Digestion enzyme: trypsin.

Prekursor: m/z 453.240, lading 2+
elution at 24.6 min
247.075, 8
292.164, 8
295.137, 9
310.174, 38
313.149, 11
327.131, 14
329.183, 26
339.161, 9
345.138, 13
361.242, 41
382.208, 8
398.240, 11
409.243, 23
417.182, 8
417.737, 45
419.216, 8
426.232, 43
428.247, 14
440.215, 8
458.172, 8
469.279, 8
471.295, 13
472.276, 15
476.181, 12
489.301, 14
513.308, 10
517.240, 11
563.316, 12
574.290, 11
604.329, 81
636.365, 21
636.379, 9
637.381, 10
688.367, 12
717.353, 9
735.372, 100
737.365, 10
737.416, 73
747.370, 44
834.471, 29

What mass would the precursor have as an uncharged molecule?
The value is 904.465 Da, the product of (m/z − 1.00728) and 2.

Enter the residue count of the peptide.
The peptide has 7 residues.

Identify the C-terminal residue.
K = lysine.

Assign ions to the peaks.
y6 735.372, y5 604.329, y3 361.242, y4-17 472.276, y4 489.301, int DQT-18 327.131, y4-18 471.295, int DQT 345.138, int MDQT 476.181, y6-18 717.353, b3 417.182

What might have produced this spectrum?
(cam)-IMDQTLK - highly likely

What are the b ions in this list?
b3.